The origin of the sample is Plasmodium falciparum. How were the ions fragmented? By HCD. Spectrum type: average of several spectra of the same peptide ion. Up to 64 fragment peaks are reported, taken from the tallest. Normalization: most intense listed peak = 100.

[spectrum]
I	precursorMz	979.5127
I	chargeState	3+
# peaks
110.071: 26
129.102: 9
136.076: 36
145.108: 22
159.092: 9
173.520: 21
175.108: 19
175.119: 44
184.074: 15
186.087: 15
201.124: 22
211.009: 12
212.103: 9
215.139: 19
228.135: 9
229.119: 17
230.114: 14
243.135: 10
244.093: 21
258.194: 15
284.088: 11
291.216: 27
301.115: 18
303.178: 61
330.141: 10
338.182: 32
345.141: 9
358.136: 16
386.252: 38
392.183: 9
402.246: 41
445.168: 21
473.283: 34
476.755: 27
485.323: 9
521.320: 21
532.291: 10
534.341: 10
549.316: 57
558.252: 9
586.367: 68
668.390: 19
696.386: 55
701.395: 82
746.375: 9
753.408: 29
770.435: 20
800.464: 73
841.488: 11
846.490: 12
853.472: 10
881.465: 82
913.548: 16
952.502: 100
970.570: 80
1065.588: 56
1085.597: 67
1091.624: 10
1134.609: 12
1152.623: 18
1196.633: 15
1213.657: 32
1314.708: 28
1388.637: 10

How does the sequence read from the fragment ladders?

A precursor at m/z 979.5127 with charge 3+ means a neutral mass of 2935.516 Da.

With water plus a proton (19.018) as the starting point, the y ladder from the C-terminus reads:
y1 175.119: +156.101 = R
y? 303.178: +128.059 = perhaps Q, or A + G (order unknown)
y? 402.246: +99.068 = V
y? 473.283: +71.037 = A
y? 586.367: +113.084 = L/I
y? 701.395: +115.028 = D
y? 800.464: +99.069 = V
y? 913.548: +113.084 = L/I
y? 970.570: +57.022 = G
y? 1085.597: +115.027 = D
y? 1213.657: +128.060 = Q
y? 1314.708: +101.051 = T
From: last y ion; to: whole peptide (MH+); difference: 1621.82 = a gap that this step does not resolve

b ions in order from the N-terminus, measured from a proton (1.007):
b1 258.194: +257.187 = L/I with the terminal +144.10
b2 386.252: +128.058 = Q
b3 549.316: +163.064 = Y
b4 696.386: +147.070 = F
b5 753.408: +57.022 = G
b6 881.465: +128.057 = Q
b7 952.502: +71.037 = A
b8 1065.588: +113.086 = L/I
b9 1152.623: +87.035 = S

The complement of y 1314.708 lies 470.20 from b 1152.623: a gap that this step does not resolve

What the steps support is (+144.10)-LQYFGQALS{470.20}TQDGLVDLAV{128.059}R; they leave the rest open. L stands for leucine or isoleucine, which have the same mass.

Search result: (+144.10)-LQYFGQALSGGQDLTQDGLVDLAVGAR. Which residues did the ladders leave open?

470.20: GGQDL, 470.213 by calculation
128.059: GA, 128.059 by calculation
Total: 2935.516 Da calculated, 2935.516 Da from the precursor.

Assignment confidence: 0.99
Identified fragments: imm Y (136.076), intact tag (145.108), y1 (175.119), internal-GQ (186.087), internal-LS (201.124), internal-TQ-H2O (212.103), internal-LT (215.139), internal-AVG (228.135), internal-DL (229.119), internal-TQ (230.114), internal-QD (244.093), b1 (258.194), internal-GQD (301.115), y3 (303.178), internal-SGGQ (330.141), internal-TQD (345.141), internal-GGQD (358.136), b2 (386.252), y4 (402.246), y5 (473.283), a3 (521.320), b3-NH3 (532.291), b3 (549.316), y6 (586.367), a4 (668.390), b4 (696.386), y7 (701.395), b5 (753.408), y8 (800.464), a6 (853.472), b6 (881.465), y9 (913.548), b7 (952.502), y10 (970.570), b8 (1065.588), y11 (1085.597), b9-H2O (1134.609), b9 (1152.623), y12-NH3 (1196.633), y12 (1213.657), y13 (1314.708)